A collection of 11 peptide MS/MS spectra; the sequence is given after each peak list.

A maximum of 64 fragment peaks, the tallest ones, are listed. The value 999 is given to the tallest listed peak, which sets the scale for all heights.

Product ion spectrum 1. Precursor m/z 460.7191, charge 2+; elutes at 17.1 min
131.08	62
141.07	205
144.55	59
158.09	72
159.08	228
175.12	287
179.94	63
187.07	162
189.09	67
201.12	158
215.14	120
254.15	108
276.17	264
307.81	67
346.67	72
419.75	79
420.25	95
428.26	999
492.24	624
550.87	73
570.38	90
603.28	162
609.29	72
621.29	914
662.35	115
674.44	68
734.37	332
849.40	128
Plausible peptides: {"ADIESETR": 0.99}
Elemental formula: C36H61N11O17
Share of listed intensity explained: 55%
Backbone bonds with an ion: 6 of 7
Taxon: Trichoplusia ni
Observed mass: 919.424 Da
Ions assigned:
mz,ion
621.29,y5
492.24,y4
734.37,y6
175.12,y1
276.17,y2
159.08,a2
603.28,y5-H2O
187.07,b2
849.40,y7
158.09,y1-NH3

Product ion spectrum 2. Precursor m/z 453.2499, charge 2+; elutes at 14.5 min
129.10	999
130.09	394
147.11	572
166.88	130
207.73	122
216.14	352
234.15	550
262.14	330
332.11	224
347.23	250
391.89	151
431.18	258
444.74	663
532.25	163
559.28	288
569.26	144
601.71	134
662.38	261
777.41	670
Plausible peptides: {"KDDTVISK": 0.99}
Elemental formula: C38H68N10O15
Share of listed intensity explained: 82%
Backbone bonds with an ion: 5 of 7
Taxon: Trichoplusia ni
Observed mass: 904.485 Da
Ions assigned:
mz,ion
129.10,y1-H2O
777.41,y7
444.74,prec-NH3++
147.11,y1
234.15,y2
130.09,y1-NH3
216.14,a2
559.28,b5
662.38,y6
431.18,int DDTV
347.23,y3
332.11,int DDT

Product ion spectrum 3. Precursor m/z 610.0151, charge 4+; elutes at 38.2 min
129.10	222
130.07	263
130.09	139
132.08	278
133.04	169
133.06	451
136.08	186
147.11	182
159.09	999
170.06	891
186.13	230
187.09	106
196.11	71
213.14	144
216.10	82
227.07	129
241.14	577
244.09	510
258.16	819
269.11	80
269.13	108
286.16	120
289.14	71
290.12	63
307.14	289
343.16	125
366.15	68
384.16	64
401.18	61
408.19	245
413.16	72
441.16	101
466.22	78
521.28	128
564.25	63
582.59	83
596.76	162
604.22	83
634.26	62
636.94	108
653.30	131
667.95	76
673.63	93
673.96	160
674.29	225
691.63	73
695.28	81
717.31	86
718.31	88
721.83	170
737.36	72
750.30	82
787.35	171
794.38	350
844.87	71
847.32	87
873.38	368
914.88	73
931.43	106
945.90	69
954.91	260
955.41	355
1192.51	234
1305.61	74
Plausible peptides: {"WVDQYGDMHITC[Carbamidomethyl]HGTDITC[Carbamidomethyl]K": 0.99}
Elemental formula: C103H153N29O34S3
Share of listed intensity explained: 63%
Backbone bonds with an ion: 16 of 19
Taxon: Trichoplusia ni
Observed mass: 2436.031 Da
Ions assigned:
mz,ion
159.09,Imm-W
258.16,a2
244.09,int DQ
873.38,y15++
955.41,y16++ M+1
794.38,y7
307.14,y2
954.91,y16++
408.19,y3
1192.51,y10
674.29,b5-H2O
129.10,y1-H2O
136.08,Imm-Y
147.11,y1
787.35,y13++
721.83,y12++
133.04,Imm-C(cam)
596.76,y10++
130.09,y1-NH3
653.30,y11++
521.28,y4
343.16,int VDQ
286.16,b2
636.94,y16+++
931.43,y8
441.16,int GDMH
582.59,y15+++
216.10,int DQ-CO
269.11,int MH
466.22,y8++
1305.61,y11
737.36,y6
844.87,y14++
289.14,y2-H2O
945.90,y16-H2O++
290.12,y2-NH3
401.18,b3

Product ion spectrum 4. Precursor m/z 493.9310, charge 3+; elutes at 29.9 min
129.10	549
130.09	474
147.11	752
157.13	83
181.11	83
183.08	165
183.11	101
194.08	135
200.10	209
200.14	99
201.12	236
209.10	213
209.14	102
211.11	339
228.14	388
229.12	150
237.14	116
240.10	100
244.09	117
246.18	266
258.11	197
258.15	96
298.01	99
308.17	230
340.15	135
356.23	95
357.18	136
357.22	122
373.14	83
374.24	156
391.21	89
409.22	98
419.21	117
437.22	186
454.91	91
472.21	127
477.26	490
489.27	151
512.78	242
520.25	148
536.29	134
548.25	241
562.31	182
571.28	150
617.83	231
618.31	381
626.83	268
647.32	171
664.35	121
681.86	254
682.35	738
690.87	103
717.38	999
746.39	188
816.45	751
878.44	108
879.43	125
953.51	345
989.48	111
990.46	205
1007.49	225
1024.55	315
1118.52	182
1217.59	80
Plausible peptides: {"VQEVAHVVEDQVK": 0.99}
Elemental formula: C64H106N18O22
Share of listed intensity explained: 80%
Backbone bonds with an ion: 12 of 12
Taxon: Trichoplusia ni
Observed mass: 1478.771 Da
Ions assigned:
mz,ion
717.38,y6
147.11,y1
816.45,y7
682.35,y12-NH3++
129.10,y1-H2O
477.26,y8++
130.09,y1-NH3
228.14,b2
618.31,y5
953.51,y8
211.11,b2-NH3
1024.55,y9
626.83,y11++
246.18,y2
681.86,y12-H2O++
512.78,y9++
201.12,int EV-CO
617.83,y11-H2O++
308.17,int VAH
209.10,int AH
258.11,int QE
746.39,b7-NH3
437.22,int EVAH
562.31,y10++
647.32,b6-NH3
374.24,y3
489.27,y4
229.12,int EV
357.18,b3
340.15,b3-NH3
472.21,int VEDQ
357.22,y3-NH3
664.35,b6
244.09,int DQ
237.14,int HV
690.87,y12++
209.14,int HV-CO
240.10,int QE-H2O
200.14,a2
356.23,y3-H2O
181.11,int AH-CO
373.14,int EDQ
1217.59,b11-NH3

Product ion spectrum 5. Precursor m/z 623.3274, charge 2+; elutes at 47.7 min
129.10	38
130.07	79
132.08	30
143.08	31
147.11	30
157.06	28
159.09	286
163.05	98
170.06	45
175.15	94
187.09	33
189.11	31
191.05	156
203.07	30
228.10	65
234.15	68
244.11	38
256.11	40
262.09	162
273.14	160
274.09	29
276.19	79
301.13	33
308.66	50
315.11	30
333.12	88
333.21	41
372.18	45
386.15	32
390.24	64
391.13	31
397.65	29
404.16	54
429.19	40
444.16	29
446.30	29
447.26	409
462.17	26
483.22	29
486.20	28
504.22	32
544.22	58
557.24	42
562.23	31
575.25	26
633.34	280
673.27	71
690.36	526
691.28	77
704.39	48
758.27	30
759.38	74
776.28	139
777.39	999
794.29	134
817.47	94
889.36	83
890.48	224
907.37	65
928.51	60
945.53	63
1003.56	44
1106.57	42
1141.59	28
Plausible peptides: {"NWQLEEIVSK": 0.98}
Elemental formula: C56H88N14O18
Share of listed intensity explained: 16%
Backbone bonds with an ion: 7 of 9
Taxon: Trichoplusia ni
Observed mass: 1244.640 Da
Ions assigned:
mz,ion
159.09,Imm-W
273.14,a2
817.47,y7
234.15,y2
945.53,y8
928.51,y8-NH3
704.39,y6
333.21,y3
429.19,b3
129.10,y1-H2O
301.13,b2
147.11,y1
446.30,y4

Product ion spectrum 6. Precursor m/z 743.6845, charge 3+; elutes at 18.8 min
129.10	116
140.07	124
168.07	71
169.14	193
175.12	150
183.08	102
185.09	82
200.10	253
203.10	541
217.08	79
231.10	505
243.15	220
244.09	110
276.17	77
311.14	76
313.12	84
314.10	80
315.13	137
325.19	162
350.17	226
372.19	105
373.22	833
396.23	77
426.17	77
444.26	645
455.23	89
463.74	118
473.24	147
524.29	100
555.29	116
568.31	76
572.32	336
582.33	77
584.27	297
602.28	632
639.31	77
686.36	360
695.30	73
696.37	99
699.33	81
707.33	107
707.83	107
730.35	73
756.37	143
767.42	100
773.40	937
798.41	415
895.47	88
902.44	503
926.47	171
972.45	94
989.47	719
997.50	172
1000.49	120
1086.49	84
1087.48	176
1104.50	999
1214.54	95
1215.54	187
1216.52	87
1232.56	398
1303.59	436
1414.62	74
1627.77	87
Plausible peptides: {"TENKEPVQAQDSESNQAPTR": 0.99}
Elemental formula: C89H145N29O38
Share of listed intensity explained: 85%
Backbone bonds with an ion: 17 of 19
Taxon: Trichoplusia ni
Observed mass: 2228.032 Da
Ions assigned:
mz,ion
1104.50,y10
773.40,y7
373.22,y3
989.47,y9
444.26,y4
602.28,b5
203.10,a2
231.10,b2
902.44,y8
1303.59,y12
798.41,b7
1232.56,y11
686.36,y6
572.32,y5
584.27,b5-H2O
200.10,int QA
350.17,b6++
243.15,int NK
997.50,b9
926.47,b8
325.19,int PVQ
175.12,y1
473.24,b4
756.37,y7-NH3
315.13,int AQD
463.74,b8++
555.29,y5-NH3
244.09,int EN
707.33,y13-H2O++
707.83,y13-H2O++ M+1
372.19,int ENK
524.29,int PVQAQ
1214.54,y11-H2O
972.45,y9-NH3
455.23,b4-H2O
1627.77,y15
1086.49,y10-H2O
699.33,b6
217.08,int SE
396.23,int PVQA
639.31,int PVQAQD
276.17,y2
1414.62,y13-NH3

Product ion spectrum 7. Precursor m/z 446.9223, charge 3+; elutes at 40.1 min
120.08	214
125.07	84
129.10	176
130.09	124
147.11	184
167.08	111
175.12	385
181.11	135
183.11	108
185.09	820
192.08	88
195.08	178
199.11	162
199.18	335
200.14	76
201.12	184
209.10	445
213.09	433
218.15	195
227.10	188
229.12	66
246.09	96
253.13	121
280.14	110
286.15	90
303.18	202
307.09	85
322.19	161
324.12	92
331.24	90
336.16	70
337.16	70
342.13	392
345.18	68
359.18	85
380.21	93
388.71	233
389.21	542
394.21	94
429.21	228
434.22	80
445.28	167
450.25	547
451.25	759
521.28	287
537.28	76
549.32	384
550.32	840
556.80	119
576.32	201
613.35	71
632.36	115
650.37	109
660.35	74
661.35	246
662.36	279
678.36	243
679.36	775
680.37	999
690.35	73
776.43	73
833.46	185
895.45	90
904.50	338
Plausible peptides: {"LIAHAGSLMNLAK": 0.99}
Elemental formula: C59H103N17O16S
Share of listed intensity explained: 24%
Backbone bonds with an ion: 11 of 12
Taxon: Trichoplusia ni
Observed mass: 1337.745 Da
Ions assigned:
mz,ion
904.50,y9
199.18,a2
521.28,y10++
576.32,y5
218.15,y2
833.46,y8
147.11,y1
201.12,y2-NH3
129.10,y1-H2O
445.28,y4
322.19,int IAH
130.09,y1-NH3
556.80,y11++
632.36,b7-H2O
280.14,int AHA
650.37,b7
380.21,y7-NH3++
331.24,y3
359.18,int LMN
200.14,y2-H2O
613.35,y12++
337.16,int AHAG

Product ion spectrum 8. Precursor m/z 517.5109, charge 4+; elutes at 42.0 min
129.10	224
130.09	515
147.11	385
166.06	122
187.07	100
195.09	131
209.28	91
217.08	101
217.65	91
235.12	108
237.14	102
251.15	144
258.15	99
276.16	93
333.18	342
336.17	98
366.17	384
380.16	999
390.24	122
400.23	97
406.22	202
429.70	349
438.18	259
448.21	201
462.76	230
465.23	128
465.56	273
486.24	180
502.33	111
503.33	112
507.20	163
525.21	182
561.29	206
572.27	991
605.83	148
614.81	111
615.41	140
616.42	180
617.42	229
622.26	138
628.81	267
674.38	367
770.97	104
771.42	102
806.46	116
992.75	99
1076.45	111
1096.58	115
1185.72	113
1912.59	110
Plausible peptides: {"HGQDSPHVLGDIHLLDGEK": 0.99}
Elemental formula: C89H139N27O30
Share of listed intensity explained: 70%
Backbone bonds with an ion: 15 of 18
Taxon: Trichoplusia ni
Observed mass: 2066.014 Da
Ions assigned:
mz,ion
380.16,b7++
572.27,b11++
130.09,y1-NH3
147.11,y1
674.38,y6
429.70,b8++
333.18,y3
628.81,b12++
438.18,b4
462.76,y8++
129.10,y1-H2O
561.29,y5
406.22,y7++
448.21,y4
525.21,b5
486.24,b9++
507.20,b5-H2O
251.15,int IH
622.26,b6
195.09,b2
465.23,b13+++
1096.58,y10
235.12,int PH
237.14,int HV
187.07,int GE
258.15,y2-H2O
276.16,y2

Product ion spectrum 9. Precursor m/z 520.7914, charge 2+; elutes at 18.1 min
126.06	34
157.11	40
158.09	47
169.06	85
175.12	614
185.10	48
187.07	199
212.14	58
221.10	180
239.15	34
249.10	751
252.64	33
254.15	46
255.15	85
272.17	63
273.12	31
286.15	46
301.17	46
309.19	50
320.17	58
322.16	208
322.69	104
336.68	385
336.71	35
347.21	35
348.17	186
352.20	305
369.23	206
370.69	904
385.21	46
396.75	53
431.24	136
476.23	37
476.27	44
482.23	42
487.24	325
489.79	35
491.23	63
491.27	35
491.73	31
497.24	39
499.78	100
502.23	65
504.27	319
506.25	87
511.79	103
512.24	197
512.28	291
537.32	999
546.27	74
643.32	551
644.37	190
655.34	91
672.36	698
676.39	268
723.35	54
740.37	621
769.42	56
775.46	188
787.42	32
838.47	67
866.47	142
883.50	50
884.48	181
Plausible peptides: {"[Gln->pyro-Glu]-QHVRPAPPR": 0.99}
Elemental formula: C46H73N17O11
Share of listed intensity explained: 62%
Backbone bonds with an ion: 7 of 8
Taxon: Trichoplusia ni
Observed mass: 1039.568 Da
Ions assigned:
mz,ion
537.32,y5
249.10,b2
672.36,b6
175.12,y1
336.68,b6++
487.24,b4-NH3
504.27,b4
352.20,y3-NH3
512.28,prec-NH3++
676.39,y6-NH3
369.23,y3
644.37,a6
775.46,y7-NH3
348.17,b3
221.10,a2
866.47,b8
511.79,prec-H2O++
655.34,b6-NH3
255.15,y2-NH3
838.47,a8
272.17,y2
320.17,a3
769.42,b7
396.75,y7++
158.09,y1-NH3
301.17,b5++
385.21,b7++
476.27,a4
157.11,y1-H2O
347.21,y6++
252.64,b4++

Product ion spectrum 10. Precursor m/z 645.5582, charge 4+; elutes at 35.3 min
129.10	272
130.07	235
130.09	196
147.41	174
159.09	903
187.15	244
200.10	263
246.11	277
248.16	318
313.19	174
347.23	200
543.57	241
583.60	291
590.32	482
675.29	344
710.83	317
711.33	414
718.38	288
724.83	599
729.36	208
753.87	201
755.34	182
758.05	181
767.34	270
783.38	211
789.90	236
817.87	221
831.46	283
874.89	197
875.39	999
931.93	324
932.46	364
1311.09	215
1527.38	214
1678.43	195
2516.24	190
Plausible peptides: {"SQHEELC[Carbamidomethyl]HRDGVWNLQNEVTK": 0.90}
Elemental formula: C108H167N35O37S
Share of listed intensity explained: 42%
Backbone bonds with an ion: 8 of 20
Taxon: Trichoplusia ni
Observed mass: 2578.204 Da
Ions assigned:
mz,ion
159.09,Imm-W
724.83,b12++
590.32,y5
675.29,b11++
248.16,y2
583.60,b14+++
718.38,y6
831.46,y7
129.10,y1-H2O
817.87,b13++
347.23,y3
874.89,b14++
130.09,y1-NH3

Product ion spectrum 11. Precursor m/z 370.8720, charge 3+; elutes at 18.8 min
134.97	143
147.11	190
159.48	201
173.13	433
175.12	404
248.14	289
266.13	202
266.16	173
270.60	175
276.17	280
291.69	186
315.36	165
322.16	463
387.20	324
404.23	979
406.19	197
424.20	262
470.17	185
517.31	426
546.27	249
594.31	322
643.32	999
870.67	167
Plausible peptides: {"AGHSAVAIQTR": 0.99}
Elemental formula: C46H79N17O15
Share of listed intensity explained: 46%
Backbone bonds with an ion: 6 of 10
Taxon: Trichoplusia ni
Observed mass: 1109.594 Da
Ions assigned:
mz,ion
404.23,y3
517.31,y4
175.12,y1
387.20,y3-NH3
594.31,b7
276.17,y2
424.20,b5
266.13,b3
406.19,b5-H2O

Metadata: Sample source (organism): Trichoplusia ni. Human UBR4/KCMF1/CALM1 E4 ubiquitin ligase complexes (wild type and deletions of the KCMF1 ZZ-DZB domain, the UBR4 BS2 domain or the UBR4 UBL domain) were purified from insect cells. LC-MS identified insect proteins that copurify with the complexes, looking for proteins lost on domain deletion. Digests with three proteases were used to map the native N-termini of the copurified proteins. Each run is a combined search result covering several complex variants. The sample: strain: High Five cells; material: purified recombinant human UBR4/KCMF1/CALM1 complex with copurified insect proteins; extract: HisTrap affinity and size-exclusion purification. Cleavage enzyme: trypsin. The fragmentation method was HCD, and the measurements were made on Orbitrap Exploris 480.